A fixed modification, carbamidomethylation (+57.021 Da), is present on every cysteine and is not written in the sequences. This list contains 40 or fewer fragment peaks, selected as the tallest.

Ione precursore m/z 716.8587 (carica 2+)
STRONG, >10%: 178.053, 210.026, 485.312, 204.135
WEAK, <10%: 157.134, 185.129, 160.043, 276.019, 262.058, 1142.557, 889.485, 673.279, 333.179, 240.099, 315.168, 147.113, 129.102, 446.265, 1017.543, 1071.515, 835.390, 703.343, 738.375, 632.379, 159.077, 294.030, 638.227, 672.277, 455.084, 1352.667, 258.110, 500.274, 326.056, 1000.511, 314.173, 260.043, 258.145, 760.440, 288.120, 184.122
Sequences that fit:
1. SAEQQEQFPLQK (0.99)
Molecular formula: C62H97N17O22
Calculated monoisotopic mass: 1431.6994 Da
Precursor mass error: +2.4 ppm
Share of listed intensity explained: 18%
Backbone bonds with an ion: 8 of 11
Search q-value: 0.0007
Source protein: Inactive peptidyl-prolyl cis-trans isomerase FKBP6 (Fkbp6, Q91XW8)
Residues: 155-166
Peptide ends: one end was not made by the enzyme
Stretches of unproven order: S1-A2, P9-Q11
Labelled peaks: 485.312 (y4) | 889.485 (y7) | 673.279 (b6) | 147.113 (y1) | 129.102 (y1-18) | 1017.543 (y8) | 632.379 (y5) | 159.077 (b2) | 500.274 (y8-18(2+)) | 1000.511 (y8-17) | 258.145 (y2-17) | 760.440 (y6) | 288.120 (b3)

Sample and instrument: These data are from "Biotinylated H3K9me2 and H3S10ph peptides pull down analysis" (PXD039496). Sample organism: Mus musculus. Recorded for this sample: strain: EGFP-SSC cell line; material: spermatogonial stem cell lysate; treatment: H3S10ph peptide bait; time: 48 h differentiation co-culture; extract: biotin-streptavidin peptide pull-down, on-bead digest. Proteins were subjected to digestion with trypsin. Which instrument? Orbitrap Fusion Lumos. Where isotope peaks gave a fragment's charge, it was converted to its singly charged m/z.